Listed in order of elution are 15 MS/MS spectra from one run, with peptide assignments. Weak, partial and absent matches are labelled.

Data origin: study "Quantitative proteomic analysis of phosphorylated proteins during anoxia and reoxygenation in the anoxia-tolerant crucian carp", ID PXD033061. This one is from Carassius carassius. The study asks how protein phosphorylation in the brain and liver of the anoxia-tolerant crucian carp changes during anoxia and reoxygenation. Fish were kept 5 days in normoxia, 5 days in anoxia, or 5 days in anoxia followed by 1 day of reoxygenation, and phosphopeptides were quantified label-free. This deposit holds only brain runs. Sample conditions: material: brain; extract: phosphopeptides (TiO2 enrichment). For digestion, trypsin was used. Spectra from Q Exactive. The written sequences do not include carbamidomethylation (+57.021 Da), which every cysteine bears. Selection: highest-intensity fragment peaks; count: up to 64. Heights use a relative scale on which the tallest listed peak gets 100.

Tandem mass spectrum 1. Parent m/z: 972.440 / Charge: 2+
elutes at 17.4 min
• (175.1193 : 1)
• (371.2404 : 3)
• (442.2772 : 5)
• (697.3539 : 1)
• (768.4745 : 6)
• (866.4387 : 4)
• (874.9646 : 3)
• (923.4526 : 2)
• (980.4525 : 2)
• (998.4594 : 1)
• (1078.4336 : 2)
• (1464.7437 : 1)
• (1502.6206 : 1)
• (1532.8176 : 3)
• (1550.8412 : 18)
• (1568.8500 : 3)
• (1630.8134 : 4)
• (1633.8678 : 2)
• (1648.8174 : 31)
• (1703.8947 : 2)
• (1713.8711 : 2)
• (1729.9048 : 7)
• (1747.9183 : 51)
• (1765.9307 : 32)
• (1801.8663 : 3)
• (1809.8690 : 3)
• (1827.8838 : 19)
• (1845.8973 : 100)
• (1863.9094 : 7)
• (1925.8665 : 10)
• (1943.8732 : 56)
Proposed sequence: GGT[+79.9663]PSASTRNS[+79.9663]PTKAPVR, probability 70%; or GGT[+79.9663]PSAS[+79.9663]TRNSPTKAPVR, probability 15%; or GGT[+79.9663]PSAST[+79.9663]RNSPTKAPVR, probability 5%
Positional isomers that this scan does not fully resolve.
Peak identities, taking the likeliest candidate: y1 175.1193; y3 371.2404; y4 442.2772; y12^2 697.3539; y7 768.4745; y16-98^2 866.4387; precursor-98^2 923.4526; b11-98 1078.4336; y13 1464.7437; b14 1502.6206; y15-98 1550.8412; y15-18 1630.8134; y15 1648.8174; precursor 1943.8732

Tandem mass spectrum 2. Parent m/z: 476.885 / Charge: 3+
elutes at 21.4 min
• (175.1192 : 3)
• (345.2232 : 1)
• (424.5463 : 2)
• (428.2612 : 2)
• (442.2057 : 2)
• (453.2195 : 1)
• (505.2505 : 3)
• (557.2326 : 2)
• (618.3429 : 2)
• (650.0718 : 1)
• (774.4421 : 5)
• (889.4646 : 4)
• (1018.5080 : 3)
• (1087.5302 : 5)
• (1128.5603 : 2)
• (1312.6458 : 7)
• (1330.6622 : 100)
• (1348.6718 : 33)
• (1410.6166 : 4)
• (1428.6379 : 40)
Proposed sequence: S[+79.9663]RSEDRLCGLR, probability 55%; or SRS[+79.9663]EDRLCGLR, probability 35%
Positional isomers that this scan does not fully resolve.
Peak identities, taking the likeliest candidate: y1 175.1192; y3 345.2232; b4-98 442.2057; y4 505.2505; b5-98 557.2326; y5 618.3429; y6 774.4421; y7 889.4646; y8 1018.5080; y9-18 1087.5302; precursor 1428.6379

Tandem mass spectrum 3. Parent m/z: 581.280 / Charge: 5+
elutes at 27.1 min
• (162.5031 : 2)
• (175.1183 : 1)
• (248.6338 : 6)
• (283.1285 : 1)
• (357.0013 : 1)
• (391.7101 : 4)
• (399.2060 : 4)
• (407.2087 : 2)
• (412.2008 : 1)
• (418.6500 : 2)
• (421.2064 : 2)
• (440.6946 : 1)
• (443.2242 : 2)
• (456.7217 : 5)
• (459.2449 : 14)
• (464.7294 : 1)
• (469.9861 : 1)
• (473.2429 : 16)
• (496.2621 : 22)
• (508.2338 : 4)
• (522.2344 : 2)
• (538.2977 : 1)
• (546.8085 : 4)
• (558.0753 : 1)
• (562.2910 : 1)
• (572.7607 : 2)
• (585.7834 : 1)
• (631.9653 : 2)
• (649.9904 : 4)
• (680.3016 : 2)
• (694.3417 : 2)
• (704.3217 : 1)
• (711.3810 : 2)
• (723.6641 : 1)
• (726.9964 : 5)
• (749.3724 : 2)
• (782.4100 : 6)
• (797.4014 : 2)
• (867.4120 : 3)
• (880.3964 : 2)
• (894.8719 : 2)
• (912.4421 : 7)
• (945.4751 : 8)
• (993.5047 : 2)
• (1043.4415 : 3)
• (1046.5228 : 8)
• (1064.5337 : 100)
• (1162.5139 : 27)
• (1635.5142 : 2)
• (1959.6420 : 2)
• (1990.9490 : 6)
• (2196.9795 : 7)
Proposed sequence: DHRPPTHAPPTS[+79.9663]PTLSHEASPLPHSR, probability 50%; or DHRPPTHAPPTSPTLS[+79.9663]HEASPLPHSR, probability 15%; or DHRPPTHAPPT[+79.9663]SPTLSHEASPLPHSR, probability 5%; or DHRPPTHAPPTSPT[+79.9663]LSHEASPLPHSR, probability 5%
Positional isomers that this scan does not fully resolve.
Peak identities, taking the likeliest candidate: y1 175.1183; y4^2 248.6338; y3 399.2060; b7-18^2 412.2008; b7^2 421.2064; b8^2 456.7217; y4 496.2621; y17^3 631.9653; b18^3 680.3016; b8 912.4421; y9 993.5047; y18 1990.9490; b20 2196.9795

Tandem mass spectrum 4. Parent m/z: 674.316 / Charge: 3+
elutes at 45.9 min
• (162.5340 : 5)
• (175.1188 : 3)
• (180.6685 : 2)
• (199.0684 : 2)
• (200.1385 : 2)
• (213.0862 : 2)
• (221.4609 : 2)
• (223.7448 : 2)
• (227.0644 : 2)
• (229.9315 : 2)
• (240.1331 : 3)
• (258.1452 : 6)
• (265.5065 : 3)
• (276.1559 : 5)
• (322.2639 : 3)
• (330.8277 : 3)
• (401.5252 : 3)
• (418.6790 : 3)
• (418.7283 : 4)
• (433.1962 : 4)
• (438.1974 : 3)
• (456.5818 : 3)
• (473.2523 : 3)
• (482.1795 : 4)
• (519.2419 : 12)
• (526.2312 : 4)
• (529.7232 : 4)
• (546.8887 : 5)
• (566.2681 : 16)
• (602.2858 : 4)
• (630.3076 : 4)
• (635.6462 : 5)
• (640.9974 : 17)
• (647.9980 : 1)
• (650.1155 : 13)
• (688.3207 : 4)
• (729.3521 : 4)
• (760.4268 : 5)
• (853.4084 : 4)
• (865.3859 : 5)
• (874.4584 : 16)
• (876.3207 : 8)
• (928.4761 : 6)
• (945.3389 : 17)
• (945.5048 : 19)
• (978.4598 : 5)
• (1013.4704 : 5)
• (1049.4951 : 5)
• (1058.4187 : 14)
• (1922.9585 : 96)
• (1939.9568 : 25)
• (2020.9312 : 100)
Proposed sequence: [-17.0265]-QTQRS[+79.9663]PDSLANIKNEEK, probability 98%
Peak identities: b2 213.0862; y2-18 258.1452; y2 276.1559; b8-98^2 433.1962; y8^2 473.2523; b8^2 482.1795; y4 519.2419; b9-18^2 529.7232; b5-98 566.2681; y5-17 630.3076; y6 760.4268; b8-98 865.3859; y7 874.4584; b7 876.3207; y8-17 928.4761; b8-18 945.3389; y8 945.5048; b9-98 978.4598; b10-98 1049.4951; b9-18 1058.4187; precursor 2020.9312

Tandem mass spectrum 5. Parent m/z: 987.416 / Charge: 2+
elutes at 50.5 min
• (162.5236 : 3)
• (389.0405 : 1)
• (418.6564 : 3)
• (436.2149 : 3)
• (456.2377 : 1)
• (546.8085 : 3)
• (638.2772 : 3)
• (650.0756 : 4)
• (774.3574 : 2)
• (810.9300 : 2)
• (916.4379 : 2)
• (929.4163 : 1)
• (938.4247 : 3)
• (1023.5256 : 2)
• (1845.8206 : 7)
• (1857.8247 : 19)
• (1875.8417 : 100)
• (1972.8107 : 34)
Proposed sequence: S[+79.9663]LEPRPWSSTDSDSSSR, probability 20%; or SLEPRPWS[+79.9663]STDSDSSSR, probability 15%; or SLEPRPWSS[+79.9663]TDSDSSSR, probability 15%; or SLEPRPWSST[+79.9663]DSDSSSR, probability 10%
Positional isomers that this scan does not fully resolve.
Peak identities, taking the likeliest candidate: y4 436.2149; y6 638.2772; precursor-98^2 938.4247

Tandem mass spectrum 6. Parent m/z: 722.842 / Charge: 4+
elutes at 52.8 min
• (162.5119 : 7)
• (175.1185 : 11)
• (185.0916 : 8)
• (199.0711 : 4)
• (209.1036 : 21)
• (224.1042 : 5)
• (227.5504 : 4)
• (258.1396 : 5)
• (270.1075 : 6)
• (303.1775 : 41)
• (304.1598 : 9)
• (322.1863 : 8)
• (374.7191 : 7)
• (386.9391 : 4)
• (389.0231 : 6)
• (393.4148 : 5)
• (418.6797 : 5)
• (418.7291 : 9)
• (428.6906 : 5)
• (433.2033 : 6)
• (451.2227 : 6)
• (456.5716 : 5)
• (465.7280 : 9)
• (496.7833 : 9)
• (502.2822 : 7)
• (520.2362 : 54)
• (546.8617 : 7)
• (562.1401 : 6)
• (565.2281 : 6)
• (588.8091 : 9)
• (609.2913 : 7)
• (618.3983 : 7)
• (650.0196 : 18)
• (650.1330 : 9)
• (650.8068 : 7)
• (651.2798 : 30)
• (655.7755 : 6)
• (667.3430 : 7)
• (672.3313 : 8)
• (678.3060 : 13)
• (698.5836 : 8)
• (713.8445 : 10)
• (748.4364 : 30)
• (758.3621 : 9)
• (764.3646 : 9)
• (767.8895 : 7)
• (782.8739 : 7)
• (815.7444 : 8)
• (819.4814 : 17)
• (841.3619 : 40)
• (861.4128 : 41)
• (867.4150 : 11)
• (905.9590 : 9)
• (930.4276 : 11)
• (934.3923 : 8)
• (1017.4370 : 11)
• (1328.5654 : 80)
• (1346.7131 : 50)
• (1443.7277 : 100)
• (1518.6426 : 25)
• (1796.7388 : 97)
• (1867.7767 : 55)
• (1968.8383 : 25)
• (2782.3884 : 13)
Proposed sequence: AHLILEAATTADYNNNTQERDEDQR, probability 90%
Peak identities: y1 175.1185; b2 209.1036; y2 303.1775; b3 322.1863; b7^2 374.7191; b10-18^2 502.2822; b7 748.4364; y13^2 841.3619; y15^2 934.3923; y12 1518.6426; y14 1796.7388; y15 1867.7767; y16 1968.8383

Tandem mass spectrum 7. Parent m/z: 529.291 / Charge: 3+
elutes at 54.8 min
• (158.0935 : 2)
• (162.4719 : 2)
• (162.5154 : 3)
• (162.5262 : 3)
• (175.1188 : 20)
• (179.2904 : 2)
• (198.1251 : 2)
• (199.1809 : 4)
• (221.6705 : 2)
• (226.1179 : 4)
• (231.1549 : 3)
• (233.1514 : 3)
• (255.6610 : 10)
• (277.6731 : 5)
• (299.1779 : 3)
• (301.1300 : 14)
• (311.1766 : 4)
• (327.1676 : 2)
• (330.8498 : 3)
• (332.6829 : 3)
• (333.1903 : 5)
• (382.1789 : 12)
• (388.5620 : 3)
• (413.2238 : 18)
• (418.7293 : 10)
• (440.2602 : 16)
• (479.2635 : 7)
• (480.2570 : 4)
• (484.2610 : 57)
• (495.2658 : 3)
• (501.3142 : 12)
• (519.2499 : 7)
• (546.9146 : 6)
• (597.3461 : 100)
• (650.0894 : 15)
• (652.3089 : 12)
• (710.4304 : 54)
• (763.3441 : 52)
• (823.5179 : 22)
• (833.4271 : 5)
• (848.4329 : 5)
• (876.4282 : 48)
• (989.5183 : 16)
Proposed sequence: IRTS[+79.9663]PQLLLATHR, probability 85%; or IRT[+79.9663]SPQLLLATHR, probability 10%
Positional isomers that this scan does not fully resolve.
Peak identities, taking the likeliest candidate: y1-17 158.0935; y1 175.1188; int(PQ-28) 198.1251; int(PQ) 226.1179; y5^2 299.1779; b6-98^2 333.1903; b6^2 382.1789; y3 413.2238; b4-98 440.2602; y4 484.2610; b8^2 495.2658; y5 597.3461; y6 710.4304; b6 763.3441; y7 823.5179; a7 848.4329; b7 876.4282; b8 989.5183

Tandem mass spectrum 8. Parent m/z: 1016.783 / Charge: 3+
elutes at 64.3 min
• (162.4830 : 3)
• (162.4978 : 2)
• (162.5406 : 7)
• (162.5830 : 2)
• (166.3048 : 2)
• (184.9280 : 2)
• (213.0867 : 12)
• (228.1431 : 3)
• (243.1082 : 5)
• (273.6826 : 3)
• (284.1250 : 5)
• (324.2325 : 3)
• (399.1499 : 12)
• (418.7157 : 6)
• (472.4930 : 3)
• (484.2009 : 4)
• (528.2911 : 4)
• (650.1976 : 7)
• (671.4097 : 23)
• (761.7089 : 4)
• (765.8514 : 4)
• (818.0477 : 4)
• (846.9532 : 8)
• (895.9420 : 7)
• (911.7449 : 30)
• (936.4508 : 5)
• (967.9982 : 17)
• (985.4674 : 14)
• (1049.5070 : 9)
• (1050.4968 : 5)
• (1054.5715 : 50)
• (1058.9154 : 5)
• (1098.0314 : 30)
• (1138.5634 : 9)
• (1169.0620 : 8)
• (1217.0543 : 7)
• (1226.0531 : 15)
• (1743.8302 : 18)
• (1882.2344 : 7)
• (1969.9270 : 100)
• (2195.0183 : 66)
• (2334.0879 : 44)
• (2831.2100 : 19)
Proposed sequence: QEM[+15.9949]YYNRHTKDM[+15.9949]NILKPGDQDPS[+79.9663]R, probability 60%
Peak identities: y6^2 399.1499; b15^2 985.4674; b16^2 1049.5070; b17^2 1098.0314; b15 1969.9270; b17 2195.0183

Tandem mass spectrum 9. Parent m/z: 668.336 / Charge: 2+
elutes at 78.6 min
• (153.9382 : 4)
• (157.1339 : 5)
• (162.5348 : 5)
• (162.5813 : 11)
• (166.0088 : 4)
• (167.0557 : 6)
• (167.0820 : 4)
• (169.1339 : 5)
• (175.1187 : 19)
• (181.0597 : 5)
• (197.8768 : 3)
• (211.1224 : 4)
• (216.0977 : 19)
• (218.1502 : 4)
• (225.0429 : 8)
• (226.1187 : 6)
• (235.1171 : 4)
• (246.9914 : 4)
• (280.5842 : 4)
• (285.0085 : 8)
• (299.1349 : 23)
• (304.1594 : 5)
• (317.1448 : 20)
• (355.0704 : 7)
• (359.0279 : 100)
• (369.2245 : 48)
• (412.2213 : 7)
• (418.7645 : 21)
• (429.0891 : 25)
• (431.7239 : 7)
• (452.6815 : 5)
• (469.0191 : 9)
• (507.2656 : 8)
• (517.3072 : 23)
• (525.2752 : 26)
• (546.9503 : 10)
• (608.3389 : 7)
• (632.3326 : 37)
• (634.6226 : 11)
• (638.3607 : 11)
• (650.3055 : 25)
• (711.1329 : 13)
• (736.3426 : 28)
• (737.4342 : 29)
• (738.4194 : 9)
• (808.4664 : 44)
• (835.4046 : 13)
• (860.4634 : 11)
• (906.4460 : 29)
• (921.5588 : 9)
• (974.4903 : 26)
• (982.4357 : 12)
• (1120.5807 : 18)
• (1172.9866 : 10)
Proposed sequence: SQTIAVLSS[+79.9663]PPR, probability 80%; or SQTIAVLS[+79.9663]SPPR, probability 20%
Positional isomers that this scan does not fully resolve.
Peak identities, taking the likeliest candidate: y1 175.1187; b2 216.0977; b3-18 299.1349; b3 317.1448; y3 369.2245; b4-18 412.2213; y5-98 525.2752; y6-98 638.3607; y6 736.3426; y7-98 737.4342; y8-98 808.4664; y7 835.4046; y8 906.4460; y9-98 921.5588; y10 1120.5807

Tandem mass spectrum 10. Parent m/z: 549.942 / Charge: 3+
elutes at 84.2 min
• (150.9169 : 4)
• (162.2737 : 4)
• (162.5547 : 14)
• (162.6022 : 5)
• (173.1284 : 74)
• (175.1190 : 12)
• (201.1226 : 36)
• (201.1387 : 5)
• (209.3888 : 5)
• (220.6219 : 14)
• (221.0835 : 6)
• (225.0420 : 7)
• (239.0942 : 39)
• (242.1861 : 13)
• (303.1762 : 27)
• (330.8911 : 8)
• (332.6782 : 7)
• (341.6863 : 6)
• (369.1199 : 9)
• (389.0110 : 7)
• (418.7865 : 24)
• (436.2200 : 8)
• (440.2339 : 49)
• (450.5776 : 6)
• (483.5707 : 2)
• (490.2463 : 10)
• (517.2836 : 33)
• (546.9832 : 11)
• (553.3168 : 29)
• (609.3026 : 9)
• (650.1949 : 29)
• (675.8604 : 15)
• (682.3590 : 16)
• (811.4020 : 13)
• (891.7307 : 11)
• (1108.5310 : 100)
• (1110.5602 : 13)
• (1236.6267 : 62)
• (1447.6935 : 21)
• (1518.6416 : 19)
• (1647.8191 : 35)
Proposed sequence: SLLKS[+79.9663]VEEELHQR, probability 98%
Peak identities: a2 173.1284; y1 175.1190; b2 201.1226; y3^2 220.6219; int(LK) 242.1861; y2 303.1762; y5-18^2 332.6782; y5^2 341.6863; y3 440.2339; precursor-98^3 517.2836; y4 553.3168; b5 609.3026; y5 682.3590; y6 811.4020; y9-98 1108.5310; y10-98 1236.6267; y11 1447.6935

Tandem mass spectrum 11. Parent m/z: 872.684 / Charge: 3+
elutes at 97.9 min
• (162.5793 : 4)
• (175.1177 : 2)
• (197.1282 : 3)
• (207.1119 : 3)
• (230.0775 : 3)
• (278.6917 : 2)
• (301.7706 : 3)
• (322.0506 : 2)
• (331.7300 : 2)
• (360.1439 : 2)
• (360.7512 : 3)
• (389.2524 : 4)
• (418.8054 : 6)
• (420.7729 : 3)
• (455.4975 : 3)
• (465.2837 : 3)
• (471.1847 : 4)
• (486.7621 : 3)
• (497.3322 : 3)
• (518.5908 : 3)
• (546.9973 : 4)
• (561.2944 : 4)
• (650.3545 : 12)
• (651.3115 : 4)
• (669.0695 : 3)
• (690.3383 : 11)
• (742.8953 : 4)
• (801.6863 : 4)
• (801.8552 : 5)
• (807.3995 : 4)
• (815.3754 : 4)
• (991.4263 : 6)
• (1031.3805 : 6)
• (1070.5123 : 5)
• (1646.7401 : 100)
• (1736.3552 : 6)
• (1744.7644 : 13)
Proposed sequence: ITLHPNLEDS[+79.9663]ES[+79.9663]EGDEEGDTLR, probability 70%; or IT[+79.9663]LHPNLEDSES[+79.9663]EGDEEGDTLR, probability 10%; or IT[+79.9663]LHPNLEDS[+79.9663]ESEGDEEGDTLR, probability 10%
Positional isomers that this scan does not fully resolve.
Peak identities, taking the likeliest candidate: y1 175.1177; b2-18 197.1282; y3 389.2524; b4 465.2837; y5 561.2944; y6 690.3383; y9 991.4263

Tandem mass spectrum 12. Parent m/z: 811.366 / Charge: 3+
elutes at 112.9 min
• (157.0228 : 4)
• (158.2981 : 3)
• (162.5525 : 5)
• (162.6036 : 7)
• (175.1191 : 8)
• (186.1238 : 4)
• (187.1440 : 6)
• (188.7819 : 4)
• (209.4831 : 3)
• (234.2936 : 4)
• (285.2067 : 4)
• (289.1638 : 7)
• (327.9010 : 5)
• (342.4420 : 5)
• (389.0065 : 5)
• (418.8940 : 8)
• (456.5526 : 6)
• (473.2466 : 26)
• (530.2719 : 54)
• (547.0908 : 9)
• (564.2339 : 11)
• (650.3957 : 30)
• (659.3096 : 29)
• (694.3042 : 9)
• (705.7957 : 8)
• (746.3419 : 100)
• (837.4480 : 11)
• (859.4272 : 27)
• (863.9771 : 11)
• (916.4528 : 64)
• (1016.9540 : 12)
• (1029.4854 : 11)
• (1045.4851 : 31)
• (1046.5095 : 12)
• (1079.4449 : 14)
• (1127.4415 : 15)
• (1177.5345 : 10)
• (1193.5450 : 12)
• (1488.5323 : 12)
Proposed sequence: TLRFS[+79.9663]LCSDNLEGISEGPSNR, probability 40%; or TLRFSLCS[+79.9663]DNLEGISEGPSNR, probability 35%; or T[+79.9663]LRFSLCSDNLEGISEGPSNR, probability 25%
Positional isomers that this scan does not fully resolve.
Peak identities, taking the likeliest candidate: y1 175.1191; b3^2 186.1238; a2 187.1440; y2 289.1638; y4 473.2466; y5 530.2719; y6 659.3096; b11^2 694.3042; y7 746.3419; y8 859.4272; y9 916.4528; y10 1045.4851

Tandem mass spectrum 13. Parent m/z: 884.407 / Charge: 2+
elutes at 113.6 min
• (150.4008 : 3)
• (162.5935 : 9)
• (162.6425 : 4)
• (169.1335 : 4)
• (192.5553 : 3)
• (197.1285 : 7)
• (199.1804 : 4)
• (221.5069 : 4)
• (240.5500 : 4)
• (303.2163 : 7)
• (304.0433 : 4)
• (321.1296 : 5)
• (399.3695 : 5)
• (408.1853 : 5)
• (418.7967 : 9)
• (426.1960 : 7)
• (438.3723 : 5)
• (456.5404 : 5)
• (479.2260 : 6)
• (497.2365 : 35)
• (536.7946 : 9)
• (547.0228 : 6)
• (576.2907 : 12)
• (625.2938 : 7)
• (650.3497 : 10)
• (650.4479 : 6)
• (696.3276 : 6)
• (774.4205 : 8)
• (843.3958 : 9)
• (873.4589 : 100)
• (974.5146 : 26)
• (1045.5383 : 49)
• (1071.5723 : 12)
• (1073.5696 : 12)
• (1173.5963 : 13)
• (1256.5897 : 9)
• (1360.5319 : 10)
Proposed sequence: [+42.0106]-S[+79.9663]ISNAQATPSIQICR, probability 50%; or [+42.0106]-SIS[+79.9663]NAQATPSIQICR, probability 40%
Positional isomers that this scan does not fully resolve.
Peak identities, taking the likeliest candidate: b4-98 426.1960; b5-98 497.2365; y4 576.2907; b6-98 625.2938; b7-98 696.3276; y7 873.4589; y8 974.5146; y9 1045.5383; y10 1173.5963

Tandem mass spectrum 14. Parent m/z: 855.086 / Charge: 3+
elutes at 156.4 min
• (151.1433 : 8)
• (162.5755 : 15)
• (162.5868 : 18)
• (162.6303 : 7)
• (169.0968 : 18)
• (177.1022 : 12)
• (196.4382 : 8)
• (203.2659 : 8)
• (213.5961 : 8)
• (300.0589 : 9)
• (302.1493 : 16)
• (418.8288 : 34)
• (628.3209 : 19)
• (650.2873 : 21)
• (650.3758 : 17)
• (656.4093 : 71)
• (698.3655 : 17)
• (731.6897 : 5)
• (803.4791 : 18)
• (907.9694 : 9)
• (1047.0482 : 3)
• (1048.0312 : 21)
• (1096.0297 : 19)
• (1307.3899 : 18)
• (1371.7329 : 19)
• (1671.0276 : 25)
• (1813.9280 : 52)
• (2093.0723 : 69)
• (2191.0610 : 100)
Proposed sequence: GFPAPLS[+79.9663]PSLSLSCEHFPSALLR, probability 45%; or GFPAPLSPSLSLS[+79.9663]CEHFPSALLR, probability 5%
Positional isomers that this scan does not fully resolve.
Peak identities, taking the likeliest candidate: int(PA) 169.0968; a2 177.1022; b3 302.1493; y6 656.4093; y7 803.4791; y19-98^2 1047.0482; y19^2 1096.0297; y16 1813.9280; y19-98 2093.0723; y19 2191.0610

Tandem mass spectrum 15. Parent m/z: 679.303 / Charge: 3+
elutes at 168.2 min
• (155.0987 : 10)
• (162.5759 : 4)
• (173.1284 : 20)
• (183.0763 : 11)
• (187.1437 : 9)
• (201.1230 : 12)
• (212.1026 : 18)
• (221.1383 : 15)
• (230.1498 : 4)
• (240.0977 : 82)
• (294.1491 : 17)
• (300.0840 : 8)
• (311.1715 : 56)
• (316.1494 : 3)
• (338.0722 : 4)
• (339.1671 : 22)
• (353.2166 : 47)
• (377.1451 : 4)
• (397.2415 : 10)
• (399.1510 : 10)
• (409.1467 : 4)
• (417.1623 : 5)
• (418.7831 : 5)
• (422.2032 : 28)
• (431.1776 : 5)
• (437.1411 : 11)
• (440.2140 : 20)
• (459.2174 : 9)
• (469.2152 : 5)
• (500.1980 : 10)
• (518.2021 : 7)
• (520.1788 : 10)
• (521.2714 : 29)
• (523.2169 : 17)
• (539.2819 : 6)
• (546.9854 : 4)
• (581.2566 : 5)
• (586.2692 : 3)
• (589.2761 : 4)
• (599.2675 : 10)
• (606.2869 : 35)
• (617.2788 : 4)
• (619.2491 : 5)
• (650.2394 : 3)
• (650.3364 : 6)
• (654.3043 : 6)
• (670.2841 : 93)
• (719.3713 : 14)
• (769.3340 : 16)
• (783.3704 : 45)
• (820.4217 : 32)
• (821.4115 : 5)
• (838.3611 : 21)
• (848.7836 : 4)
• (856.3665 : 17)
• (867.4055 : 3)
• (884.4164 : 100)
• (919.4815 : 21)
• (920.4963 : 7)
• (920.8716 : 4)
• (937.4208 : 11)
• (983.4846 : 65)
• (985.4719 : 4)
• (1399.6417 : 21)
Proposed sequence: [+42.0106]-AS[+79.9663]GVTVDDSVVTIFNDM[+15.9949]K, probability 99%
Peak identities: int(VT-28) 173.1284; b2-98 183.0763; int(VT) 201.1230; y2-64 230.1498; b3-98 240.0977; y2 294.1491; int(TVD) 316.1494; b3 338.0722; b4-98 339.1671; int(FND) 377.1451; a4 409.1467; int(VDDS) 417.1623; int(TVDD) 431.1776; b4 437.1411; b5-98 440.2140; y4-64 459.2174; b5-18 520.1788; y4 523.2169; b6-98 539.2819; y5-64 606.2869; b6-18 619.2491; b7-98 654.3043; y5 670.2841; y6-64 719.3713; b8-98 769.3340; y6 783.3704; y7-64 820.4217; b9-98 856.3665; y7 884.4164; y8-64 919.4815; y8 983.4846; y12 1399.6417